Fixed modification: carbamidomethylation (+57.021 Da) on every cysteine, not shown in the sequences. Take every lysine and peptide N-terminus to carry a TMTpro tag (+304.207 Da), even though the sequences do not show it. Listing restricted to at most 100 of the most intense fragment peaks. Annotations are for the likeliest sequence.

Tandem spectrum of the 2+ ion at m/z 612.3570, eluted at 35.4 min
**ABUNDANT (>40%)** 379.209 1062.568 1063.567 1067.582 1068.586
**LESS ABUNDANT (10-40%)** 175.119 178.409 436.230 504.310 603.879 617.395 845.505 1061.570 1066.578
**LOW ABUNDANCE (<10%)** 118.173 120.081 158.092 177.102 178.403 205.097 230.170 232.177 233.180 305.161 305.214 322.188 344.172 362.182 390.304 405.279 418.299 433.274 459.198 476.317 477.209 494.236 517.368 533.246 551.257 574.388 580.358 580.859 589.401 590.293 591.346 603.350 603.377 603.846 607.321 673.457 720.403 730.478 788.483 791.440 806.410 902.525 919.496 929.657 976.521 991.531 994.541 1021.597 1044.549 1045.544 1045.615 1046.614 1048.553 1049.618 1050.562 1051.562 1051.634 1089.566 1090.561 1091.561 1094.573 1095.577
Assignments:
120.08: immonium F
158.09: y1-NH3
175.12: y1
305.16: y2-NH3
305.21: intact tag
322.19: y2
362.18: y3-NH3
379.21: y3
405.28: a1
433.27: b1
476.32: a2
477.21: y4-NH3
494.24: y4
504.31: b2
589.40: a3
590.29: y5-NH3
603.35: parent-H2O++
603.85: parent-NH3++
607.32: y5
617.40: b3
720.40: y6
730.48: b4
791.44: y7
845.51: b5
902.53: b6
Candidate: QALIDGFR
Estimated confidence: very high
Precursor mass error: -0.0 ppm
Bond coverage: 7 of 7
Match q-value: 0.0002
Source protein: E3 ubiquitin-protein ligase CBL (CBL, P22681)
Position in protein: 326-333
Species: Homo sapiens
Observed mass: 1222.699 Da
Cleavage: one end was not made by the enzyme

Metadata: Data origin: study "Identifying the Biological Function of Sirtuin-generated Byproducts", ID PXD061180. This sample is of Homo sapiens origin. Sample conditions: strain: HCT116; material: cell lysate; extract: soluble fraction after 48-58 °C heat gradient; multiplexed treatments: water control, O-acetyl-ADP-ribose, ADP-ribose, nicotinamide, NAD, AMP (1 mM each). The enzyme used for digestion was trypsin. Acquired on Orbitrap Fusion Lumos with HCD.